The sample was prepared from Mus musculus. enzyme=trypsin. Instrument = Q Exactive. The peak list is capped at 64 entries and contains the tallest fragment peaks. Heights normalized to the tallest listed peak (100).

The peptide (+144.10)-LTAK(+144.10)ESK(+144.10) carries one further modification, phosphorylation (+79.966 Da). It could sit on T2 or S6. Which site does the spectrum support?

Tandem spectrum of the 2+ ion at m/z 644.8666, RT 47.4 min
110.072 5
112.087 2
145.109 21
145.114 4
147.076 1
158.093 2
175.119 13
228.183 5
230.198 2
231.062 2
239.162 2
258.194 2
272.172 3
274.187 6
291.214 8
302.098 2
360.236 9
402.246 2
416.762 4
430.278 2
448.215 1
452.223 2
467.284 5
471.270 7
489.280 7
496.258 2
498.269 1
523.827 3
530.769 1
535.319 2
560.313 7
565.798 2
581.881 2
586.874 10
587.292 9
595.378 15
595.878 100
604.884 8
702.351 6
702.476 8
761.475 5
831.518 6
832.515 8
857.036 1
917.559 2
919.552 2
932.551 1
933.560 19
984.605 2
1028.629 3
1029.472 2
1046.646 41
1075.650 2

(+144.10)-LTAK(+144.10)ES(+79.97)K(+144.10), with S6 as the site. Modification at S6 explains b3 at 430.278, b4 at 702.476 and b5 at 831.518; modification at T2 does not.

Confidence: almost certain, 99%
Fragment assignments: [(595.88, "p-H3PO4++"), (145.11, "whole tag"), (933.56, "y6-H3PO4"), (360.24, "y2-H3PO4"), (832.52, "y5-H3PO4"), (291.21, "y1"), (702.48, "b4"), (489.28, "y3-H3PO4"), (274.19, "y1-NH3"), (831.52, "b5"), (467.28, "y6-H3PO4++"), (761.48, "y4-H3PO4"), (416.76, "y5-H3PO4++"), (230.20, "a1"), (258.19, "b1"), (430.28, "b3"), (402.25, "int(K(+144.10)E)")]